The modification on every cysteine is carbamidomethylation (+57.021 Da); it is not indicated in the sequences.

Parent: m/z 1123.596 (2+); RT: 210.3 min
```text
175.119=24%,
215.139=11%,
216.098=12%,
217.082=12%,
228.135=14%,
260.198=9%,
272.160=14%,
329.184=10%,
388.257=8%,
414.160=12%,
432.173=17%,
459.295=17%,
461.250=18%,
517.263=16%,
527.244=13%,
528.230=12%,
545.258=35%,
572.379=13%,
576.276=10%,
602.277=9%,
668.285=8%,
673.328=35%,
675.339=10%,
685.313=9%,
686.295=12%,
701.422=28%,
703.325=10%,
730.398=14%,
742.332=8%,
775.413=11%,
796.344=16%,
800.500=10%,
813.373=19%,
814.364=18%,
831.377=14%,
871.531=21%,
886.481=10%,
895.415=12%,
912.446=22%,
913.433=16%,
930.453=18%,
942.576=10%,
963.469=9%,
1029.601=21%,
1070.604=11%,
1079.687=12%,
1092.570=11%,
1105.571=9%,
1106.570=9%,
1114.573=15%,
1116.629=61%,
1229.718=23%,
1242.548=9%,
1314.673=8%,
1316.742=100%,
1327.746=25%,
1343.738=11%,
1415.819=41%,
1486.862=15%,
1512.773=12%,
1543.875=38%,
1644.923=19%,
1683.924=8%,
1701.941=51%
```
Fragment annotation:
y2 +LK	260.198
y3 +Q	388.257
y4 +A	459.295
y5 +L	572.379
y6 +E	701.422
y7 +V	800.500
y8 +A	871.531
y9 +A	942.576
y10 +S	1029.601
y11 +S	1116.629
y12 +I	1229.718
y13 +S	1316.742
y14 +V	1415.819
y15 +A	1486.862
y16 +G	1543.875
y17 +T	1644.923
y18 +G	1701.941
b2 +SE	217.082
b4 +TN	432.173
b5 +L	545.258
b6 +G	602.277
b7 +T	703.325
b9 +GA	831.377
b10 +V	930.453
y18-H2O	1683.924
b4-H2O	414.160
b5-H2O	527.244
b5-NH3	528.230
b7-H2O	685.313
b7-NH3	686.295
b8-H2O	742.332
b9-H2O	813.373
b9-NH3	814.364
b10-H2O	912.446
b10-NH3	913.433
a5	517.263
internal-TN	216.098
internal-NL	228.135
internal-LGT	272.160
internal-TNL	329.184
Candidates: {"SETNLGTGAVSISSAAVELAQLK": "very strong"}
Modified residues: none; Backbone bonds with an ion: 19 of 22; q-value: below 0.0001

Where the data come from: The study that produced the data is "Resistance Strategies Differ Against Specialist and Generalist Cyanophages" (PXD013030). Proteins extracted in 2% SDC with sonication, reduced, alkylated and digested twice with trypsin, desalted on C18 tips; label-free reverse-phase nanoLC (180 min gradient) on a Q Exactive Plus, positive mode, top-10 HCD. The sample: organism: Synechococcus; treatment: cyanophage infection. For digestion, trypsin was used. Fragmentation was done with HCD.